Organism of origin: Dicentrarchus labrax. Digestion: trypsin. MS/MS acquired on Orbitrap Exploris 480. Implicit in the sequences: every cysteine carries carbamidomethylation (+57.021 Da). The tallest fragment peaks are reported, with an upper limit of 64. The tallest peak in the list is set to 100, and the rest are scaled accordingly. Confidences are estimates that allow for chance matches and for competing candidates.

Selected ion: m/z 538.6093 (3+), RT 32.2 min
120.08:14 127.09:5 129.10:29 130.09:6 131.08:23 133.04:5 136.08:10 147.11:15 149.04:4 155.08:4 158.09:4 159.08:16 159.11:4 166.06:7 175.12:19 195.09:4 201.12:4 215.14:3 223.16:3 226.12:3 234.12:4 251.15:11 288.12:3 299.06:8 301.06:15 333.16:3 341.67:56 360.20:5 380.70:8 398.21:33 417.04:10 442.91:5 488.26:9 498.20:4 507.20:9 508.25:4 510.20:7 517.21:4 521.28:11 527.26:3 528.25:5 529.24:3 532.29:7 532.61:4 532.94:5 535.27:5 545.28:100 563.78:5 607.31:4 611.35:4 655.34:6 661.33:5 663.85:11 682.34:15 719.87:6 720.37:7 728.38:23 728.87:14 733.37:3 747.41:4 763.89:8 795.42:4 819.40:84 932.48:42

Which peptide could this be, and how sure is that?
SAELRFDLHGQNAR (confidence 99%)

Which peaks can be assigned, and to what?
545.28  y(5)
819.40  b(7)
341.67  y(6)^2
932.48  b(8)
398.21  y(7)^2
728.38  y(12)^2
131.08  a(2)
175.12  y(1)
159.08  b(2)
682.34  y(6)
120.08  Imm-F
663.85  y(11)^2
251.15  int. LH
488.26  y(4)
763.89  y(13)^2
532.29  int. LRFD
720.37  y(12)-NH3^2+i
719.87  y(12)-NH3^2
655.34  y(11)-NH3^2
360.20  y(3)
532.94  p-H2O^3+i
442.91  y(11)^3
535.27  b(9)^2
563.78  b(10)^2
528.25  y(5)-NH3
158.09  y(1)-NH3
795.42  y(7)
532.61  p-H2O^3
607.31  y(10)^2
195.09  int. HG
288.12  b(3)
223.16  int. LH-CO
333.16  y(6)-NH3^2